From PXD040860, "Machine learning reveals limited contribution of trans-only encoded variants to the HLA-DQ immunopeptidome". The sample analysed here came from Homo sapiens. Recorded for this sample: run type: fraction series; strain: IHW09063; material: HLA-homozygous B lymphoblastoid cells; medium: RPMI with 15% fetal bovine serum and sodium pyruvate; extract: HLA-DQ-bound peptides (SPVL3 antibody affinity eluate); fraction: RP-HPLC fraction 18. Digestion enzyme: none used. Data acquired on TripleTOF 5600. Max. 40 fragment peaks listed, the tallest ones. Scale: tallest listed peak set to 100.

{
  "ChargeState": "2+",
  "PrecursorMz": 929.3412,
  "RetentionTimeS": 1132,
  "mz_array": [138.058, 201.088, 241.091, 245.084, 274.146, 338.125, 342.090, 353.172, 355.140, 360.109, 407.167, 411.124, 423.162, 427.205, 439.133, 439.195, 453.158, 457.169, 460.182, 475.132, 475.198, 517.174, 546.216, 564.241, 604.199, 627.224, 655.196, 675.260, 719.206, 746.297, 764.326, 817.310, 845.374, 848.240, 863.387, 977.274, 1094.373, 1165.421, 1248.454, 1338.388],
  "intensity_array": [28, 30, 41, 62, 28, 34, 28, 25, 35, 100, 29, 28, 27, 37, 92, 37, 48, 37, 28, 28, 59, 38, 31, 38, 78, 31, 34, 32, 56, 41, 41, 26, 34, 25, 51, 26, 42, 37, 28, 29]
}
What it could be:
  EDFTEAAVDEDDEDEE (prob. 0.90)
Modified residues: none
Molecular formula: C74H104N16O40
Precursor error: +4.5 ppm
Intensity explained: 35%
Backbone bonds with an ion: 4 of 15
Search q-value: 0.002
Stretches of unproven order: E1-D2, F3-A6, D9-E16
Fragment matches:
* 360.11 = internal-DED
* 245.08 = b(2)
* 475.20 = b(4)-H2O
* 863.39 = b(8)
* 1094.37 = y(9)
* 764.33 = b(7)
* 746.30 = b(7)-H2O
* 1165.42 = y(10)
* 845.37 = b(8)-H2O
* 675.26 = b(6)-H2O
* 475.13 = internal-DEDD
* 977.27 = y(8)-H2O